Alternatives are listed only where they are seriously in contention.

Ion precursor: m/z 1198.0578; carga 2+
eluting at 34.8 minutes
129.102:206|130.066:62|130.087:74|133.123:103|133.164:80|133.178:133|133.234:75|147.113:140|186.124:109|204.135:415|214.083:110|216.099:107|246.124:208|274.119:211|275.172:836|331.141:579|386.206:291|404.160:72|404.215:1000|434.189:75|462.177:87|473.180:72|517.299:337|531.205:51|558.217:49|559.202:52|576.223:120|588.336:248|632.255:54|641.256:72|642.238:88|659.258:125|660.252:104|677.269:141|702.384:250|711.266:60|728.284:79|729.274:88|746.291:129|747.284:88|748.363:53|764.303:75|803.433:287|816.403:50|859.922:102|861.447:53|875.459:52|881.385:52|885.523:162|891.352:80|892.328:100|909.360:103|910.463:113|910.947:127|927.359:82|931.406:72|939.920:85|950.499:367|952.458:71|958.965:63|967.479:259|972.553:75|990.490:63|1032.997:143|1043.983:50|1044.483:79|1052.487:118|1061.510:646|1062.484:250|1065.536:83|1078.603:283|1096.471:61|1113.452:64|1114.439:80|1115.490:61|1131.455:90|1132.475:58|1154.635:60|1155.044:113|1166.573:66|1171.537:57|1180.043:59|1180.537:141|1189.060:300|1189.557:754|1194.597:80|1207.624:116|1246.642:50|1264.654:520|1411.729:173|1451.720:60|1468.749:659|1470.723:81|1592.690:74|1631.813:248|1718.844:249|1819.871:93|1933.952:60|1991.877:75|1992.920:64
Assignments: 129.10 -> y1-18, 130.09 -> y1-17, 147.11 -> y1, 186.12 -> y2-18, 204.14 -> y2, 216.10 -> internal NT, 246.12 -> a2, 274.12 -> b2, 275.17 -> y3, 331.14 -> b3, 386.21 -> y4-18, 404.16 -> internal GMNT, 404.22 -> y4, 434.19 -> a4, 462.18 -> b4, 517.30 -> y5, 558.22 -> b5-18, 559.20 -> b5-17, 576.22 -> b5, 588.34 -> y6, 659.26 -> b6-18, 660.25 -> b6-17, 677.27 -> b6, 702.38 -> y7, 746.29 -> b7-18, 747.28 -> b7-17, 764.30 -> b7, 803.43 -> y8, 816.40 -> y15^2, 859.92 -> y16^2, 909.36 -> b8-18, 910.46 -> y17^2, 927.36 -> b8, 931.41 -> b17-17^2, 939.92 -> b17^2, 950.50 -> y9, 958.97 -> y18-17^2, 967.48 -> y18^2, 1033.00 -> y19^2, 1052.49 -> y20-18^2, 1061.51 -> y20^2, 1078.60 -> y10, 1096.47 -> b20^2, 1113.45 -> b10-18, 1114.44 -> b10-17, 1131.46 -> b10, 1189.06 -> parent-18^2, 1189.56 -> parent-17^2, 1207.62 -> y11, 1246.64 -> y12-18, 1264.65 -> y12, 1411.73 -> y13, 1451.72 -> y14-17, 1468.75 -> y14, 1592.69 -> b14, 1631.81 -> y15, 1718.84 -> y16, 1819.87 -> y17, 1933.95 -> y18, 1991.88 -> b18
Possible sequences:
- SWGMNTSYGFGEKFTNAIEAGK, very strong, 99%
Elemental formula: C107H155N27O34S
Calculated monoisotopic mass: 2394.0950 Da
Mass error: +2.5 ppm
Intensity explained: 79%
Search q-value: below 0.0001
Protein's organism: Methanococcus maripaludis
Measured neutral mass: 2394.101 Da
Order not shown by the fragments: S1-W2

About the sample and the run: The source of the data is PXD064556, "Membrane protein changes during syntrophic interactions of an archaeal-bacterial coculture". The study's record names Nitratidesulfovibrio vulgaris str. Hildenborough and Methanococcus maripaludis S2. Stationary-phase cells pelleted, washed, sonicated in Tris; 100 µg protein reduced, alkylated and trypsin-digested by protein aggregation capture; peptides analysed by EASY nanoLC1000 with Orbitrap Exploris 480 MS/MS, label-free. Recorded for this sample: treatment: monoculture; material: whole cells; medium: CCMA medium, anaerobic, 37 °C; time: stationary phase. The proteins were cleaved with trypsin. MS instrument: Orbitrap Exploris 480 | fragmentation: HCD.